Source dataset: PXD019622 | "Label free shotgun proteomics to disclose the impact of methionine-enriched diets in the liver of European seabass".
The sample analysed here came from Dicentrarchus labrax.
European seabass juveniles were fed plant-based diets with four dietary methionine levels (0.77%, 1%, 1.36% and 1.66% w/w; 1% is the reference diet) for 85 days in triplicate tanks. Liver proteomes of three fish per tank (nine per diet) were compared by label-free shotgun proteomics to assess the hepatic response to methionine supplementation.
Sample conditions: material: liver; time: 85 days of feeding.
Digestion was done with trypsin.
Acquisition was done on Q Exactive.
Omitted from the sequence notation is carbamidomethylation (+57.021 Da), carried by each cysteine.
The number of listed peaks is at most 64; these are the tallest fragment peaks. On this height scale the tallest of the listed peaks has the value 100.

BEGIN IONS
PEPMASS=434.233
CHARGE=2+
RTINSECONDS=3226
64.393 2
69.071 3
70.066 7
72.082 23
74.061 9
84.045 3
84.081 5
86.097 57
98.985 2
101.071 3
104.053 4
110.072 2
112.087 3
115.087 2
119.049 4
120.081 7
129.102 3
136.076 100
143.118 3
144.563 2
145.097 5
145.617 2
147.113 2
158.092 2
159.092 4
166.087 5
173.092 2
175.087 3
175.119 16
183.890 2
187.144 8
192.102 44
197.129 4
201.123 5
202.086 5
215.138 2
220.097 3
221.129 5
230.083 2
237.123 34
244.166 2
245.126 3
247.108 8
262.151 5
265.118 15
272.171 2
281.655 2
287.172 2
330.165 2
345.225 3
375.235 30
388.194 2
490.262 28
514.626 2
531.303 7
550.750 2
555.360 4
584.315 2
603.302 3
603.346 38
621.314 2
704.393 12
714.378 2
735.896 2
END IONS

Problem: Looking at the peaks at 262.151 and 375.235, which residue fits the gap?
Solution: Spacing 113.084 -> leucine or isoleucine (L/I), residue mass 113.084.

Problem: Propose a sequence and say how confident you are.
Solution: YTIDLSR
Certainty: very high, 99%
Other possibilities: none in contention

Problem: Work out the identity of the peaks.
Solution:
| m/z | ion |
|---|---|
| 175.119 | y1+ |
| 262.151 | y2+ |
| 375.235 | y3+ |
| 490.262 | y4+ |
| 603.346 | y5+ |
| 704.393 | y6+ |
| 265.118 | b2+ |
| 158.092 | y1-NH3+ |
| 245.126 | y2-NH3+ |
| 247.108 | b2-H2O+ |
| 237.123 | a2+ |
| 187.144 | int. TI-CO |
| 197.129 | int. TI-H2O |
| 201.123 | int. LS |
| 215.138 | int. TI |
| 330.165 | int. TID |
| 74.061 | immonium T |
| 86.097 | immonium L/I |
| 112.087 | immonium R-NH3 |
| 136.076 | immonium Y |